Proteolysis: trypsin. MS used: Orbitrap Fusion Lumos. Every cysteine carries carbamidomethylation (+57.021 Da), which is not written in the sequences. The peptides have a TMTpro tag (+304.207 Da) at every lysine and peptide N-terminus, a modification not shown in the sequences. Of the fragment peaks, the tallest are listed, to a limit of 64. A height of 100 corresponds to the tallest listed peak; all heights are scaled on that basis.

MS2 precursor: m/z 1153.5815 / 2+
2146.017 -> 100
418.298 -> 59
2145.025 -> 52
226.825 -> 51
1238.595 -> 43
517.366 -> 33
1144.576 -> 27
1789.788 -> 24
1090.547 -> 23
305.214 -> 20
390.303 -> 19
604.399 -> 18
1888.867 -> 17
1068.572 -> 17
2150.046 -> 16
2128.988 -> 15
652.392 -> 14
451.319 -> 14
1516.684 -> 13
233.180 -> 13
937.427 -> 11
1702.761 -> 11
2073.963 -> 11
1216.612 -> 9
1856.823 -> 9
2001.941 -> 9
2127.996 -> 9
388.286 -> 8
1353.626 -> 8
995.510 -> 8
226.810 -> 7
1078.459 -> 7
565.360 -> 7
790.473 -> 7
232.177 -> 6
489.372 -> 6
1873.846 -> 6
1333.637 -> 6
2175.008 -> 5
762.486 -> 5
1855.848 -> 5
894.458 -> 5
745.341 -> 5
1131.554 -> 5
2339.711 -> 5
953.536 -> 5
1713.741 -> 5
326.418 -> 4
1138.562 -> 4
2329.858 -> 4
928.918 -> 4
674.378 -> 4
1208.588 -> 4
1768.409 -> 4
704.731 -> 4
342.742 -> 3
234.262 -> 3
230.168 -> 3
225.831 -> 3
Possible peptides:
1. LVSWYDNETGYSNK and a sodium ion in place of a proton (+21.982 Da), position not fixed by the fragments, highly likely
Labelled peaks:
305.21,intact tag
390.30,a1
418.30,b1
451.32,y1
489.37,a2
517.37,b2
565.36,y2
604.40,b3
652.39,y3
762.49,a4
790.47,b4
953.54,b5
1068.57,b6
1144.58,prec-H2O++
1238.60,y8
1333.64,b8
1353.63,y9
1516.68,y10
1702.76,y11
1789.79,y12
1855.85,b13
1888.87,y13